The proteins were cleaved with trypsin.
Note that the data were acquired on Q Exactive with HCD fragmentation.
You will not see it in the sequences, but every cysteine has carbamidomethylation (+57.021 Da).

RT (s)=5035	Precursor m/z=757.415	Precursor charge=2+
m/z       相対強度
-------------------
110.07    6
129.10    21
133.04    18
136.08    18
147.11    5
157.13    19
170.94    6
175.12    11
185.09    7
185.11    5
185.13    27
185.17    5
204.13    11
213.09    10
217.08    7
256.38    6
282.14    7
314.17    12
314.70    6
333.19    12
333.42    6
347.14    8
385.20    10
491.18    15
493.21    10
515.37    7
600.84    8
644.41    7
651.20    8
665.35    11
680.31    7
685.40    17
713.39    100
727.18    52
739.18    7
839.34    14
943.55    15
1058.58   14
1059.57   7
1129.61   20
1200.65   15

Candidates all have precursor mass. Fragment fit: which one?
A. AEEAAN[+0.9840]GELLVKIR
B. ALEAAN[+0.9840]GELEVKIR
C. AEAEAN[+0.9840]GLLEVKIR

Option B. Tally of matched b and y ions: 2 for A, 12 for B and 3 for C.

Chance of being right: 99%
Ion assignments:
ion	m/z
a2	157.13
y1	175.12
b2	185.13
b3	314.17
b4	385.20
y4	515.37
y11++	600.84
y5	644.41
y12++	665.35
y13-NH3++	713.39
y8	943.55
y9	1058.58
y10	1129.61
y11	1200.65